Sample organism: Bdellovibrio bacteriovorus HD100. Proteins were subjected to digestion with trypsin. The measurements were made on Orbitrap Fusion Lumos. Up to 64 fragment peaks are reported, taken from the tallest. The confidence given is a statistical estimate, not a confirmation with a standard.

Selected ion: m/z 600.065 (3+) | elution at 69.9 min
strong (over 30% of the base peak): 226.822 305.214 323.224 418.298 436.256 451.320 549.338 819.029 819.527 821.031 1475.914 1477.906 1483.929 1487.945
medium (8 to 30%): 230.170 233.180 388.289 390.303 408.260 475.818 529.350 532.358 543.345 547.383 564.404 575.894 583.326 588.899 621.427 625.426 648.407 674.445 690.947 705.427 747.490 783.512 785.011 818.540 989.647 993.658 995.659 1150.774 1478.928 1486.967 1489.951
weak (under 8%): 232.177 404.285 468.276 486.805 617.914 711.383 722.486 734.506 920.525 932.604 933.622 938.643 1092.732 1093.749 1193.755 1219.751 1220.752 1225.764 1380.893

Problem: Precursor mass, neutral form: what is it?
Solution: 1797.173 Da, where the mass equals 3 times (m/z − 1.00728).

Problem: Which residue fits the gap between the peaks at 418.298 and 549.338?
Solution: The match is methionine (M): gap 131.040, residue mass 131.040.

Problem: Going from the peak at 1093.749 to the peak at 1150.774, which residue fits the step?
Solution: The gap equals 57.025 and corresponds to glycine (G), which has a residue mass of 57.021.

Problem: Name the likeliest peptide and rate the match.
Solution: [+304.2071]-LMVGPLK[+304.2071]K[+304.2071]
Conf.: 99%

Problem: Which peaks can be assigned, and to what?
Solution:
451.320  y1
418.298  b1
305.214  tag ion
549.338  b2
575.894  y5++
648.407  b3
690.947  y7++
547.383  y4++
625.426  y6++
390.303  a1
705.427  b4
1150.774  y5
1093.749  y4
1380.893  y7